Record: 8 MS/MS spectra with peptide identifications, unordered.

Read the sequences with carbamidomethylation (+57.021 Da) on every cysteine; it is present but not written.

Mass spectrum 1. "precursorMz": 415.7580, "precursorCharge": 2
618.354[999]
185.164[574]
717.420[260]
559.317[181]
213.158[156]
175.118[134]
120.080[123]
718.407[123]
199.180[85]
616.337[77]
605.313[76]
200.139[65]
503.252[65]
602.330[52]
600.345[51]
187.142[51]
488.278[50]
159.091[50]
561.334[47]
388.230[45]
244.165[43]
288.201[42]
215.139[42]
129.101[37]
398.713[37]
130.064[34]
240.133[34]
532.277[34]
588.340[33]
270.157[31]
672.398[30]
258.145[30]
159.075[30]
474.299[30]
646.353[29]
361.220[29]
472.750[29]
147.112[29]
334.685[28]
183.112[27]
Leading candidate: IVGSLVSR
Confidence: 99%
Assignments: 175.118 (y1); 185.164 (a2); 213.158 (b2); 240.133 (internal GSL-H2O); 258.145 (internal GSL); 361.220 (y3); 474.299 (y4); 561.334 (y5); 600.345 (y6-H2O); 618.354 (y6); 717.420 (y7)

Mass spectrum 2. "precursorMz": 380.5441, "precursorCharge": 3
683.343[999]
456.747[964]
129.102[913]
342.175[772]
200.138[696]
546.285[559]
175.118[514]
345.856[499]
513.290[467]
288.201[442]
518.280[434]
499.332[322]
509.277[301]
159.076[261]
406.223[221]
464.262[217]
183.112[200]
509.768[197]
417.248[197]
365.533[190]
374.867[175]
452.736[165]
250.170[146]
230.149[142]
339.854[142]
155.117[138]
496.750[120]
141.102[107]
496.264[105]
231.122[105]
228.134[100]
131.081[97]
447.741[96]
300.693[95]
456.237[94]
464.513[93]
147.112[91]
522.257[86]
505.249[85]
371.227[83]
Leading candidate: NLTKHEELR
Confidence: 99%
Assignments: 175.118 (y1); 200.138 (a2); 228.134 (b2); 230.149 (internal TK); 288.201 (y2); 342.175 (y5(2+)); 374.867 (precursor-NH3(3+)); 406.223 (y6(2+)); 417.248 (y3); 447.741 (y7-H2O(2+)); 456.747 (y7(2+)); 513.290 (y8(2+)); 546.285 (y4); 683.343 (y5)

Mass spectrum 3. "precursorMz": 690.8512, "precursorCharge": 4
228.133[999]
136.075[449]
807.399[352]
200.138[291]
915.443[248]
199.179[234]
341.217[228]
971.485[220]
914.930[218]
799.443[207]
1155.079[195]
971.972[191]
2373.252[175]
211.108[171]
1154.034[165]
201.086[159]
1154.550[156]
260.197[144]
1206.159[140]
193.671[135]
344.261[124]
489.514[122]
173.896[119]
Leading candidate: INILDSYLNTPDKGNSDTPLHFASK
Confidence: 90%
Assignments: 136.075 (immonium Y); 200.138 (a2); 211.108 (b2-NH3); 228.133 (b2); 341.217 (b3); 799.443 (y7); 807.399 (y15(2+)); 914.930 (y17(2+)); 971.485 (y18(2+)); 1154.034 (y21(2+)); 1155.079 (b21(2+))

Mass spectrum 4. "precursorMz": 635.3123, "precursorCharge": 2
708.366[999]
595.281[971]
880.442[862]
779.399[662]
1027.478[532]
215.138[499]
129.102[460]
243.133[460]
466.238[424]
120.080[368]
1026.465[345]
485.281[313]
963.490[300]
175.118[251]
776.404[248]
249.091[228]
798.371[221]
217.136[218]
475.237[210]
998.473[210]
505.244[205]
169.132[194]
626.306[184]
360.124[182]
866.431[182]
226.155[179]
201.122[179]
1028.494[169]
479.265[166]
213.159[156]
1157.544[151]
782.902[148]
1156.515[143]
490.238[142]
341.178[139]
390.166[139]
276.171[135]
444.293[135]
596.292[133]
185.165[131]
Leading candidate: IEM[Oxidation]TAIESGFR
Confidence: 99%
Assignments: 120.080 (immonium F); 175.118 (y1); 215.138 (a2); 243.133 (b2); 249.091 (internal M[Oxidation]T); 390.166 (b3); 466.238 (y4); 505.244 (y9-H2O(2+)); 595.281 (y5); 626.306 (precursor-H2O(2+)); 708.366 (y6); 779.399 (y7); 880.442 (y8); 1027.478 (y9); 1156.515 (y10)

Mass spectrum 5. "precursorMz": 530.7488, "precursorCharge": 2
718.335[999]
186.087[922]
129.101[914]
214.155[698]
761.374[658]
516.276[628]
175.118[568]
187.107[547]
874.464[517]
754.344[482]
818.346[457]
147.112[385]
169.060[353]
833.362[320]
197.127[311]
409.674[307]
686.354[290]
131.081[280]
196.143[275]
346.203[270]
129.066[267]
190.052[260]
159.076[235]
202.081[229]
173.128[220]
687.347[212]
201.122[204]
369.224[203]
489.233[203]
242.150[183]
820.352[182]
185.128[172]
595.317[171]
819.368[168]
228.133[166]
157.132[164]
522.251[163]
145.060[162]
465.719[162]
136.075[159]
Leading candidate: LNDPSTEER
Confidence: 90%
Assignments: 175.118 (y1); 228.133 (b2); 718.335 (y6); 833.362 (y7)

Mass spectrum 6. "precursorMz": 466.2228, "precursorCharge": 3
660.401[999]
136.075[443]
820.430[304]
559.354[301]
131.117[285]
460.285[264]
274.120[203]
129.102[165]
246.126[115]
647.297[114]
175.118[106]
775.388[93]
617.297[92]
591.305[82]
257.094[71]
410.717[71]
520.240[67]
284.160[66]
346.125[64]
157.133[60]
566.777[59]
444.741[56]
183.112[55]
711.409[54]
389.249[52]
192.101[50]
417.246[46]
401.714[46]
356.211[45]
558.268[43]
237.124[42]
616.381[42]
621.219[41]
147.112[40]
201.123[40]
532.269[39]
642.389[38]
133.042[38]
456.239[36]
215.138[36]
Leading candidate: YTEDIKDDLER
Confidence: 99%
Assignments: 136.075 (immonium Y); 175.118 (y1); 237.124 (a2); 346.125 (internal TED); 417.246 (y3); 444.741 (y7(2+)); 532.269 (y4); 558.268 (y9-NH3(2+)); 566.777 (y9(2+)); 617.297 (y10(2+)); 647.297 (y5); 775.388 (y6)

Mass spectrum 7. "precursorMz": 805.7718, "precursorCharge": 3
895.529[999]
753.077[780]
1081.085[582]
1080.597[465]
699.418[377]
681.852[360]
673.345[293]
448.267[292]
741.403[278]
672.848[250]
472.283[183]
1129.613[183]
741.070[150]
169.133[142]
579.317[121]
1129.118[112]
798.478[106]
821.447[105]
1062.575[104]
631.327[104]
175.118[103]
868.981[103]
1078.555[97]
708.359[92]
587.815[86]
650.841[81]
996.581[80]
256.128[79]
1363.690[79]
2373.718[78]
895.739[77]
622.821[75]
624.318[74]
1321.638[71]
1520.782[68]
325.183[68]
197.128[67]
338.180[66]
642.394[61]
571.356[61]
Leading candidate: SAPPVARPPSTPSSSTPVGAVPVTR
Confidence: 90%
Assignments: 175.118 (y1); 256.128 (b3); 325.183 (internal PVGA); 448.267 (y9(2+)); 472.283 (y4); 571.356 (y5); 642.394 (y6); 699.418 (y7); 753.077 (y23(3+)); 798.478 (y8); 895.529 (y9); 996.581 (y10); 1080.597 (y22(2+)); 1129.118 (y23(2+)); 1129.613 (y23(2+) 13C); 1520.782 (b16)

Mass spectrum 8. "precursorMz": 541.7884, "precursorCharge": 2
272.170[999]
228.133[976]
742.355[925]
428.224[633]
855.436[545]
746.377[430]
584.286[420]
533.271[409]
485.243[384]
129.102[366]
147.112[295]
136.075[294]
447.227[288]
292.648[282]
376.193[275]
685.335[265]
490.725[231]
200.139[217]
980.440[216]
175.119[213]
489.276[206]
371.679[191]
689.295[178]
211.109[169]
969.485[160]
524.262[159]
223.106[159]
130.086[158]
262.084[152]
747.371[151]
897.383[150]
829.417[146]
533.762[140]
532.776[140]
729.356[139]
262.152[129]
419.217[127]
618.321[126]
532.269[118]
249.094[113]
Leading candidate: LNLGTHANSR
Confidence: 99%
Assignments: 175.119 (y1); 200.139 (a2); 211.109 (b2-NH3); 228.133 (b2); 262.152 (y2); 292.648 (y5(2+)); 371.679 (y7(2+)); 376.193 (y3); 419.217 (y8-H2O(2+)); 428.224 (y8(2+)); 447.227 (y4); 485.243 (y9(2+)); 532.776 (precursor-H2O(2+)); 533.271 (precursor-NH3(2+)); 584.286 (y5); 685.335 (y6); 742.355 (y7); 855.436 (y8); 969.485 (y9)

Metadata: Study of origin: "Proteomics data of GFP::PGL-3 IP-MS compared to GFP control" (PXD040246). Sample origin: Caenorhabditis elegans. Sample conditions: material: embryos; treatment: heat stress (26 °C); extract: GFP-Trap immunoprecipitation. Cleaved with trypsin. The peptide ions were fragmented by HCD; the mass spectrometer was Orbitrap Exploris 480.